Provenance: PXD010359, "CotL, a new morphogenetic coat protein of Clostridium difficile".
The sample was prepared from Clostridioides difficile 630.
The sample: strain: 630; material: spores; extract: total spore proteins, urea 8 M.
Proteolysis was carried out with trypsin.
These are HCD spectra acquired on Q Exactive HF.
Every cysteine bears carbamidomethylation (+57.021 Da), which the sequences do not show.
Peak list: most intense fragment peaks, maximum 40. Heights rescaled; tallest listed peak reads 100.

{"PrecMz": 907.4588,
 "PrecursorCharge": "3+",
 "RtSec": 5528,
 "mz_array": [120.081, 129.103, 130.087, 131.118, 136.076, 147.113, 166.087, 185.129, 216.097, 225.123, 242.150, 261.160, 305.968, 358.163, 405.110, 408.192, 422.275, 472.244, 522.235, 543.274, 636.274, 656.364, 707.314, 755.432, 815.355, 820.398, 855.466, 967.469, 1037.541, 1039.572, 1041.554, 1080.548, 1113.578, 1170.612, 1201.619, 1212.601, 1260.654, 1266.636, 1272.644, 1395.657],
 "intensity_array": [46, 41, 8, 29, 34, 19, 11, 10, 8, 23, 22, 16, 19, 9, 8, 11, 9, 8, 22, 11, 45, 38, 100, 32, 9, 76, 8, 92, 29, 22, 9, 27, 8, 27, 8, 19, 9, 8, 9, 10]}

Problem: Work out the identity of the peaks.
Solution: 147.113 is y1, 408.192 is y3, 522.235 is y4, 636.274 is y5, 707.314 is y6, 820.398 is y7, 967.469 is y8, 1080.548 is y9, 1395.657 is y12, 472.244 is b4, 543.274 is b5, 656.364 is b6, 755.432 is b7, 129.103 is y1-H2O, 130.087 is y1-NH3, 185.129 is int AI, 216.097 is int NT, 261.160 is int LF, 358.163 is int LED, 120.081 is F immonium

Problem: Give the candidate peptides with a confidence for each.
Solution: DKEVAIVGGGNTALEDALFLANNCTK
Match probability: 0.99

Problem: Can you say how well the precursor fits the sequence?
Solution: Calculated m/z 907.4568 implies an error of +2.2 ppm.

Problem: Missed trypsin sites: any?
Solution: The number of missed sites is 1: after K2.

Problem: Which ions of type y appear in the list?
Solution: y1, y3, y4, y5, y6, y7, y8, y9 and y12.